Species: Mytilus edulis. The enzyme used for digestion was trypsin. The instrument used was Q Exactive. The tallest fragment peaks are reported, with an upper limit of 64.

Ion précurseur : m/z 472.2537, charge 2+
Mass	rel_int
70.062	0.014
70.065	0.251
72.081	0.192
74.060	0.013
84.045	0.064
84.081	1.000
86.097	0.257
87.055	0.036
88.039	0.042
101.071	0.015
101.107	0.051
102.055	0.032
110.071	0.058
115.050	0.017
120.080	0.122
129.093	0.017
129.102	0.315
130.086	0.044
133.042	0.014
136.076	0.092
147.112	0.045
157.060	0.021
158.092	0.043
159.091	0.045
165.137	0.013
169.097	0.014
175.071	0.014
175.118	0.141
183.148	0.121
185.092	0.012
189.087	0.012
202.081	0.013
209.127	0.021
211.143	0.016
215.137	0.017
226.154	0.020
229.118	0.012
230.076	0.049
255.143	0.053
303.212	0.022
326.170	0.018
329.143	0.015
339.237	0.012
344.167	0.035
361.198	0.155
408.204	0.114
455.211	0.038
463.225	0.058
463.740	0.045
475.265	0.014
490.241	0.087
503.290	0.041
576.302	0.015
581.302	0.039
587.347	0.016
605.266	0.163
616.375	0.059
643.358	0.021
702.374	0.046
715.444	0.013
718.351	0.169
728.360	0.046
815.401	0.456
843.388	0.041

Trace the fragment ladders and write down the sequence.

The 2+ precursor at m/z 472.2537 corresponds to a neutral mass of 942.493 Da.

y series, read from the C-terminus, beginning at water plus a proton (19.018):
y1 175.118: +156.100 = R
y2 361.198: +186.080 = W
y3 490.241: +129.043 = E
y4 605.266: +115.025 = D
y5 718.351: +113.085 = L/I
y6 815.401: +97.050 = P
Taking the last y ion from MH+ leaves 128.10 = K

b ions, from the N-terminus, starting at a proton (1.007):
b2 226.154: +225.147 = a gap that fits K + P (order open)
b3 339.237: +113.083 = L/I

Matched peptide: KPIDEWR. Calculated mass: 942.492 Da. The masses do not tell L from I, so that choice is not read from the ladders.

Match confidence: 0.99
Labelled peaks: immonium P = 70.065; immonium E-18 = 84.045; immonium K-17 = 84.081; immonium L/I = 86.097; immonium D = 88.039; a1 = 101.107; immonium E = 102.055; y1-17 = 158.092; immonium W = 159.091; y1 = 175.118; PI-28 internal = 183.148; b2-17 = 209.127; PI internal = 211.143; b2 = 226.154; ID internal = 229.118; PID internal = 326.170; b3 = 339.237; y2-17 = 344.167; y2 = 361.198; y6(2+) = 408.204; PIDE internal = 455.211; precursor-17(2+) = 463.740; y3 = 490.241; y4 = 605.266; y5 = 718.351; y6 = 815.401